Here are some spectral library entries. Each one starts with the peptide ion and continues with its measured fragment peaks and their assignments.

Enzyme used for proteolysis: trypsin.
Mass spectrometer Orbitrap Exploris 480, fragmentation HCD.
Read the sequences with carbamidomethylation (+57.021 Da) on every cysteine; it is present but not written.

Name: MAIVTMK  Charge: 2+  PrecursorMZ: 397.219
127.3101	107	?
127.9227	111	?
130.0676	322	?
147.1115	284	y1
175.0888	698	a2
203.0841	453	b2
254.9903	124	?
278.1512	224	y2
314.2087	196	?
379.1992	523	y3
478.2660	426	y4
591.3524	837	y5
592.3471	131	?
662.3862	999	y6
How sure: confident, 99%